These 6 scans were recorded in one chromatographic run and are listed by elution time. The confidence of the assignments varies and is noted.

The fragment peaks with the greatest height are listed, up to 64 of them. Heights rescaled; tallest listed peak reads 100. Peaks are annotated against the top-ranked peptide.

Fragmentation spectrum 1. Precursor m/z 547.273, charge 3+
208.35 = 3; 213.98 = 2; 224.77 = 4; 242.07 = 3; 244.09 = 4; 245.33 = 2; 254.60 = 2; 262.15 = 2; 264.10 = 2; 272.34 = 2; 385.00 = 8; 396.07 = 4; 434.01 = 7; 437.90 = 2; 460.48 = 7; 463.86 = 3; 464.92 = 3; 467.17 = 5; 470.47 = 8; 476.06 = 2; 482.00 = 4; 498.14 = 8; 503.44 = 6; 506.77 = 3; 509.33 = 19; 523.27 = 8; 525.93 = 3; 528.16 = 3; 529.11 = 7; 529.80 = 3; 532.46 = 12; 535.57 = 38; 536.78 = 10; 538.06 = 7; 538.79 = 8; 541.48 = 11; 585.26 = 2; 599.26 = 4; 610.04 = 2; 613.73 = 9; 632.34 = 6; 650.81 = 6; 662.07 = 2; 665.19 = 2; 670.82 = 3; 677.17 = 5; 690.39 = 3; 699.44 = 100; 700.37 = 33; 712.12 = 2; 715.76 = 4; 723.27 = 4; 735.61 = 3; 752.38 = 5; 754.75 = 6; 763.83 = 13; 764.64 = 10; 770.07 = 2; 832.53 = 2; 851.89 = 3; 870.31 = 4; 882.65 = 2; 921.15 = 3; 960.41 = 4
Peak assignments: b_2 242.07; y_2 262.15; y_12+++ 509.33; y_8-H2O++ 523.27; y_8++ 532.46; y_9++ 613.73; y_5 632.34; y_10++ 670.82; y_11++ 699.44; b_6 723.27; y_12++ 763.83; b_7 870.31
Ranking:
- LQGNYFFHEQISR isolated at M+1, probability 99%
Mods: none | Monoisotopic mass: 1637.7950 Da | Precursor neutral mass: 1638.797 Da (M+1 peak)

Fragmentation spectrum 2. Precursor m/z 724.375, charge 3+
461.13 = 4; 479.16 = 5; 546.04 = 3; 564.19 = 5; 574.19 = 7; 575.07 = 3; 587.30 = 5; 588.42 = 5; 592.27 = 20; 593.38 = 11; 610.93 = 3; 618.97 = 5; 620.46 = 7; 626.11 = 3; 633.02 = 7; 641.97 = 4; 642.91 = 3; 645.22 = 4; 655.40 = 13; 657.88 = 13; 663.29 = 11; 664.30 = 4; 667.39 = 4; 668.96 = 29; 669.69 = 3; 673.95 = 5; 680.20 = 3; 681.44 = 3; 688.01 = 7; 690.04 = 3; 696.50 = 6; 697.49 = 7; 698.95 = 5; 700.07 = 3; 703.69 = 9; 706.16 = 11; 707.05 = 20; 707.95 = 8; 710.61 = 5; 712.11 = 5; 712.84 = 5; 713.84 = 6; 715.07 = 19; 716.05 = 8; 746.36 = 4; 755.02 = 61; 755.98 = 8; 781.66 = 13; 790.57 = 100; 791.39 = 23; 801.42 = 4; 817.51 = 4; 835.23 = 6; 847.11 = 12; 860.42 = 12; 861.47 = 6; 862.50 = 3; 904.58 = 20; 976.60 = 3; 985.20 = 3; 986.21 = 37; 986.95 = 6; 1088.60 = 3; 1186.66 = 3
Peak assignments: b_4 479.16; b_5 592.27; y_12++ 620.46; y_19+++ 657.88; b_6 663.29; b_6 isotope 664.30; y_13++ 668.96; y_15++ 755.02; y_16-H2O++ 781.66; y_16++ 790.57; y_17++ 847.11; y_18++ 904.58; y_19++ 986.21; b_11 1088.60
Ranking:
- SLYDIAATPGVAADVSHINTR, probability 90%
Mods: none | Monoisotopic mass: 2170.1018 Da | Precursor neutral mass: 2170.103 Da

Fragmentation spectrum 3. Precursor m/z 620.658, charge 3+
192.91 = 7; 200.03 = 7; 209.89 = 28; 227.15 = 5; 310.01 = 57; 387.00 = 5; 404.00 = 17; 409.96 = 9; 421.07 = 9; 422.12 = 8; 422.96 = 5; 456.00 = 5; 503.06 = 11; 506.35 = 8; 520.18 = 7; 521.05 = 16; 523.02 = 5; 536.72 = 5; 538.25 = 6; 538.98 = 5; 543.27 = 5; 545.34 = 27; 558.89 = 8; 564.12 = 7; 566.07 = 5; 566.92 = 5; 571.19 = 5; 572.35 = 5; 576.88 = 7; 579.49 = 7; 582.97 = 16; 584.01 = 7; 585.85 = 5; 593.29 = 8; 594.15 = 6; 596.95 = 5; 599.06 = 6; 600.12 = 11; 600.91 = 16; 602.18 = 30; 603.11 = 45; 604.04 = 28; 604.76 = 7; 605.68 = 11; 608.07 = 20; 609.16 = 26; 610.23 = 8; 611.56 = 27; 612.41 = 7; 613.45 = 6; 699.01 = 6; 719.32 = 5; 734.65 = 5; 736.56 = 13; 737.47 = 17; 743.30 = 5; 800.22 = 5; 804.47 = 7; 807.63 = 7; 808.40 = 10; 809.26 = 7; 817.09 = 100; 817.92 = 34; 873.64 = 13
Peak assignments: y_3++ 209.89; b_2 227.15; y_9++ 558.89; y_14+++ 582.97; b_6 743.30; y_13++ 817.09; y_14++ 873.64
Ranking:
- LLC[+57.0215]QEVLEELDVDKR isolated at M+1, probability 25%
- something else, probability 75%
Precursor neutral mass: 1858.952 Da (M+1 peak)

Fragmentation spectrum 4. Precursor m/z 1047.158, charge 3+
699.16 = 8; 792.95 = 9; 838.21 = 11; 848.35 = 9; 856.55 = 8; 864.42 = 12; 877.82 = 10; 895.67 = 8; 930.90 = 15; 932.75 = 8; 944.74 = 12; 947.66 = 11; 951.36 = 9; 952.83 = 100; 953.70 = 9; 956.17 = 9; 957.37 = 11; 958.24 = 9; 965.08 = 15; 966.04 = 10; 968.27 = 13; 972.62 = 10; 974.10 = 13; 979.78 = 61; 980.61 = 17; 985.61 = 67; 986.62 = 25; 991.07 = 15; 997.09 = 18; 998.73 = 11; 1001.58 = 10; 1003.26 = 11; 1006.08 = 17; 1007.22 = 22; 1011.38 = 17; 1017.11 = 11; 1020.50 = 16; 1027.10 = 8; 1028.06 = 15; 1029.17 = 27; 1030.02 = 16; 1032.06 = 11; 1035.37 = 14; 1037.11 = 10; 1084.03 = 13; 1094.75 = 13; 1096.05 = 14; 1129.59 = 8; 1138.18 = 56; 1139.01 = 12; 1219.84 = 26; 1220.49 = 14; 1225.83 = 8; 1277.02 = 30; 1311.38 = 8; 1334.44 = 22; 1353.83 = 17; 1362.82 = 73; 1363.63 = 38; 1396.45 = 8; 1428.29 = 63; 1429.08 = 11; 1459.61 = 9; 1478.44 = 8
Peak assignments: b_8 864.42; y_16++ 877.82; b_9 or y_17++ 951.36; y_26+++ 952.83; y_18++ 979.78; y_27+++ 985.61; b_19-H2O++ 1027.10; y_19++ 1037.11; y_20++ 1094.75; y_21++ 1138.18; y_22++ 1219.84; b_12-H2O 1220.49; b_22++ 1225.83; y_23++ 1277.02; b_24++ 1311.38; y_24++ 1334.44; y_25++ 1362.82; y_26++ 1428.29
Ranking:
- AIVMGDNYSDDGFDLESLQLHEGDVLTGK isolated at M+1, probability 90%
Mods: none | Monoisotopic mass: 3137.4499 Da | Precursor neutral mass: 3138.452 Da (M+1 peak)

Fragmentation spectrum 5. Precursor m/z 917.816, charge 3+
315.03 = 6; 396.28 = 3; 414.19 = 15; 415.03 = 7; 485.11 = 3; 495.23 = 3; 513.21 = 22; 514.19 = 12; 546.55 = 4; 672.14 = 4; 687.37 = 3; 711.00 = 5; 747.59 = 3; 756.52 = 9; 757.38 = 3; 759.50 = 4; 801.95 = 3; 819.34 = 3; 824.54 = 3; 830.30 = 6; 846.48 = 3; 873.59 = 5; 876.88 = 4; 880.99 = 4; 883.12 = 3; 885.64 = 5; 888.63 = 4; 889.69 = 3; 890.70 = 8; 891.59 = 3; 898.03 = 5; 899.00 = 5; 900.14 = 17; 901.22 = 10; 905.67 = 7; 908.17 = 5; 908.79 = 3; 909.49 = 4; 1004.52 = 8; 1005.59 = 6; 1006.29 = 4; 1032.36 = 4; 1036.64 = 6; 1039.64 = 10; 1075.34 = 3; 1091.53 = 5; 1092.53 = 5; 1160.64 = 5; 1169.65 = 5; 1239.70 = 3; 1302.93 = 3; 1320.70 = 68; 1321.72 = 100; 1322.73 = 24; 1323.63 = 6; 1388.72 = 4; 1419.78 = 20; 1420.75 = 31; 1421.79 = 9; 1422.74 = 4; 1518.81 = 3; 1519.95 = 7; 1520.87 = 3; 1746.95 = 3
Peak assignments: y_6 687.37; b_15-H2O++ 747.59; b_15++ 756.52; b_17++ 873.59; y_16++ 876.88; y_17++ 905.67; y_9 1004.52; y_9 isotope 1005.59; y_10 1091.53
Ranking:
- LSVLPVDSEGSSNLLFSPGYIDVNVK isolated at M+2, probability 60%
- something else, probability 40%
Precursor neutral mass: 2750.426 Da (M+2 peak)

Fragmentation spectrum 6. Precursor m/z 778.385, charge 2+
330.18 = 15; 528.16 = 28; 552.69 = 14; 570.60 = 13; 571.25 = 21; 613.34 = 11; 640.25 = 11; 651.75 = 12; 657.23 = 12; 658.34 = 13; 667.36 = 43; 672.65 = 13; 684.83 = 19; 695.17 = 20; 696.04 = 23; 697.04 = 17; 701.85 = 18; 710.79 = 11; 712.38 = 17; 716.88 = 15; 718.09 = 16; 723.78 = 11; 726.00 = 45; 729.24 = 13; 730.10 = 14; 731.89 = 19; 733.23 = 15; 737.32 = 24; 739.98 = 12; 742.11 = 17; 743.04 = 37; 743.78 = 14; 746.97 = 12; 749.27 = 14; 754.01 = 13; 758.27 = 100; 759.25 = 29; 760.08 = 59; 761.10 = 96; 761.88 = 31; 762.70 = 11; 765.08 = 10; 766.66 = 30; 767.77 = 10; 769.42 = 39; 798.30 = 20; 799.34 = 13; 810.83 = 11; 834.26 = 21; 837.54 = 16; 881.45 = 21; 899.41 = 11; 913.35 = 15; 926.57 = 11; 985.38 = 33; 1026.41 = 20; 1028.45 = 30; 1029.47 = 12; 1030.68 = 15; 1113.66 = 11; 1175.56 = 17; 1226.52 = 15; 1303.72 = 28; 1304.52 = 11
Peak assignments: b_3 330.18; y_4 528.16; b_5 571.25; y_5 657.23; b_6-H2O 667.36; y_6 758.27; y_6 isotope 759.25; precursor-H2O++ 769.42; b_7 798.30; b_8-H2O 881.45; b_8 899.41; y_8 985.38; b_9 1028.45; b_9 isotope 1029.47; b_10 1175.56; y_10 1226.52; b_11 1303.72
Ranking:
- SEILQNLTEFQFS, probability 99%
Mods: none | Monoisotopic mass: 1554.7566 Da | Precursor neutral mass: 1554.755 Da

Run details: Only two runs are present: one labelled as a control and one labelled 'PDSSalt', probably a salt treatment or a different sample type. Enzymatic digestion was performed using trypsin. Method used for fragmentation: CID. Low-resolution MS/MS; allow 0.5 m/z on fragment masses.